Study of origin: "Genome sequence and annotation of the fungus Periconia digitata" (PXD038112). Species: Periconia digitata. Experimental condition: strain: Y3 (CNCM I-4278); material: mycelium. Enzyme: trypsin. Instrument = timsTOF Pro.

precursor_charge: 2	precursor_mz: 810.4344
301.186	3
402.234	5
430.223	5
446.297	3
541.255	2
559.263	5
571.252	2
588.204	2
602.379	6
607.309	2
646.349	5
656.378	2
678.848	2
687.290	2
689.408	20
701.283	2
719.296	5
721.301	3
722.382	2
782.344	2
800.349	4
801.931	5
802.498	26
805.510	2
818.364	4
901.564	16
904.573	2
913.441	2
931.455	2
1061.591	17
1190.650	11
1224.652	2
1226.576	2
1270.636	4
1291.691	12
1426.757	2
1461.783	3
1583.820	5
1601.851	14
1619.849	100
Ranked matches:
1. GTGLTEC[+57.0215]VLSGVLSVK (very high, 99%)
Mods: carbamidomethylation on C7
Chemical formula: C69H122N18O24S
Monoisotopic mass: 1618.8600 Da
Mass error: -3.6 ppm
Cleavages seen: 9 of 15
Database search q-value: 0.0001
From protein: Rab GDP dissociation inhibitor (PDIGIT_LOCUS10676, A0A9W4XN06)
Residues: 14-29
Organism: Periconia digitata
Peptide ends: one end was not made by the enzyme
Identified fragments: a5 402.23 | b5 430.22 | y4 446.30 | b6-H2O 541.26 | b6 559.26 | y6 602.38 | y12^2 646.35 | y7 689.41 | b7-H2O 701.28 | b7 719.30 | y14-H2O^2 722.38 | b8-H2O 800.35 | p-NH3^2 801.93 | y8 802.50 | b8 818.36 | y9 901.56 | b9-H2O 913.44 | b9 931.46 | y10 1061.59 | y11 1190.65 | y12 1291.69 | y14 1461.78 | p 1619.85